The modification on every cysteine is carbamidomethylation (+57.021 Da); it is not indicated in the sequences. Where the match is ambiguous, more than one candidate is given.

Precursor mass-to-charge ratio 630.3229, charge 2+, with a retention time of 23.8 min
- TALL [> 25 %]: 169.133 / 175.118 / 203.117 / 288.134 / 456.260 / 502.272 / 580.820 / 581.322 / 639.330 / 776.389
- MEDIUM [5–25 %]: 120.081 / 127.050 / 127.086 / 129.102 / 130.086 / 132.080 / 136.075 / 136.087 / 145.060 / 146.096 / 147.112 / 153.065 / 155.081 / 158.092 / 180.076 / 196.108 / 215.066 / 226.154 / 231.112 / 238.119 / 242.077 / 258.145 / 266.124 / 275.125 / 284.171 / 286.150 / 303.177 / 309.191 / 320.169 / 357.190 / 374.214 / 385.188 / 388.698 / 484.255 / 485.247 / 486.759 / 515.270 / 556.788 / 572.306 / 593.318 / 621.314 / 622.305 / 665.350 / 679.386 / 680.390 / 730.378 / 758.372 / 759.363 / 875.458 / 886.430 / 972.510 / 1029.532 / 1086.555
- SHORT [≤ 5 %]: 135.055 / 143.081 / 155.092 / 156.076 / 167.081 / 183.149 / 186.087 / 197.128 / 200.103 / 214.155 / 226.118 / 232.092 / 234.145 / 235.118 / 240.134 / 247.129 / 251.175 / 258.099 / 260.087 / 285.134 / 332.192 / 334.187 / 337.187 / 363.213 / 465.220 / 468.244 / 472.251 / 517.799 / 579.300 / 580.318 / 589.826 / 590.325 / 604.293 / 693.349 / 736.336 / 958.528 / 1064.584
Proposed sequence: [Delta:H(2)C(2)]-FGGPVHHQAQR - 0.90
PTMs: an acetaldehyde adduct on the N-terminus; Calculated mass: 1258.6319 Da; Mass error: -0.5 ppm; Intensity explained: 64%; Backbone bonds with an ion: 10 of 10; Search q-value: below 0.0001; Protein match: ELAV-like protein 1 (ELAVL1, Q15717); Position in protein: 207-217; Taxon: Homo sapiens; Neutral mass: 1258.631 Da; Order taken from the database: none
Fragment ions: y5 = 639.330; y6 = 776.389; b3 = 288.134; y1 = 175.118; y4 = 502.272; int PV-CO = 169.133; a2 = 203.117; a5 = 456.260; b2 = 231.112; a1 = 146.096; y6^2 = 388.698; y3 = 374.214; y9 = 1029.532; y7 = 875.458; imm F = 120.081; int HH = 275.125; a6 = 593.318; b6 = 621.314; b5 = 484.255; y5-NH3 = 622.305; y9^2 = 515.270; y8^2 = 486.759; int HQ = 266.124; y5^2 = 320.169; y6-NH3 = 759.363; y8 = 972.510; int GP = 155.081; b4 = 385.188; y10 = 1086.555; b7 = 758.372; y2 = 303.177; a7 = 730.378; int GP-CO = 127.086; y3-NH3 = 357.190; y2-NH3 = 286.150; y1-NH3 = 158.092; b8 = 886.430; y4-NH3 = 485.247; int PV = 197.128; int HH-CO = 247.129; int HQAQ = 465.220; int PVH = 334.187; int QA = 200.103

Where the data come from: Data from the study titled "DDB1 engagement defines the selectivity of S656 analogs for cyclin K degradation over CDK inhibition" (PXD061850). Sample from Homo sapiens. Peptides were produced with trypsin as the protease. Tandem mass spectra were obtained on Q Exactive HF by means of HCD fragmentation.